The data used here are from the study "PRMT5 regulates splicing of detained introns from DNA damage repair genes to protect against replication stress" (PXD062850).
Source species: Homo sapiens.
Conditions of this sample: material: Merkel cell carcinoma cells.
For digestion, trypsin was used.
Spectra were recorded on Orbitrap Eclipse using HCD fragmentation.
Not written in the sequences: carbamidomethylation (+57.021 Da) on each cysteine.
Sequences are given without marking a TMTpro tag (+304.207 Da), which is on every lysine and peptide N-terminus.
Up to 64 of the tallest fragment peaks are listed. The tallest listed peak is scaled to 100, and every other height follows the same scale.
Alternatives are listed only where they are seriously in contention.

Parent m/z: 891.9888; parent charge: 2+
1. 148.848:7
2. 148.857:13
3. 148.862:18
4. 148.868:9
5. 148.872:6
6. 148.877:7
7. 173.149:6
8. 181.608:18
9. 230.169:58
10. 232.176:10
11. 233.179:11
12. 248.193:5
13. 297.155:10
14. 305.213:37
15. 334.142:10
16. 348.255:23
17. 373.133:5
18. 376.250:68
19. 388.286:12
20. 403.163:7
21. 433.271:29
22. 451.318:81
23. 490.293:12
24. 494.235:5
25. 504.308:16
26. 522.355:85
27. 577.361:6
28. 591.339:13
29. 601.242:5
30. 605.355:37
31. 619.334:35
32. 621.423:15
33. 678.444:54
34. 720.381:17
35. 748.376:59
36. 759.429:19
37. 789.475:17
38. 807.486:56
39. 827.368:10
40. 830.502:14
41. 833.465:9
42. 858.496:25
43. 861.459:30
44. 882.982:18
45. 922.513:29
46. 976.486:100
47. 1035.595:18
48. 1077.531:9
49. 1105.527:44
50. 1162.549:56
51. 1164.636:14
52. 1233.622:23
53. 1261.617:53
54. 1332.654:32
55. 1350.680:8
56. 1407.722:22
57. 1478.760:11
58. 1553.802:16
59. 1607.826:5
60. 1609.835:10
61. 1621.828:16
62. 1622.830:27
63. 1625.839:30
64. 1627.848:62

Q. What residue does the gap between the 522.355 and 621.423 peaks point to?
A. The difference is 99.068, which corresponds to valine (V), residue mass 99.068.

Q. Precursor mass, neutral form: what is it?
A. 1781.963 Da, where the mass equals 2 times (m/z − 1.00728).

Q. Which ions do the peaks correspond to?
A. 305.213 whole tag, 348.255 a1, 373.133 GGEE internal, 376.250 b1, 433.271 b2, 451.318 y1, 490.293 b3, 522.355 y2, 591.339 a4, 619.334 b4, 621.423 y3, 678.444 y4, 720.381 a5, 748.376 b5, 789.475 y5-H2O, 807.486 y5, 833.465 a6, 861.459 b6, 882.982 parent-H2O(2+), 922.513 y6, 976.486 b7, 1035.595 y7, 1077.531 a8, 1105.527 b8, 1162.549 b9, 1164.636 y8, 1233.622 a10, 1261.617 b10, 1332.654 b11, 1407.722 y11

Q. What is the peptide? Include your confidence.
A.
#1 AGGEELDEGVAK | near certain, 99%

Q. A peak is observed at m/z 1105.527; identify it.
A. Identity of m/z 1105.527: b8 - the first 8 residues (AGGEELDE), charge 1+.

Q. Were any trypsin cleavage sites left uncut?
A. None.

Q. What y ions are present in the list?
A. y1, y2, y3, y4, y5, y6, y7, y8 and y11.

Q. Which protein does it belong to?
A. Leucine-rich repeat flightless-interacting protein 1 (LRRFIP1, Q32MZ4), residues 691 to 702.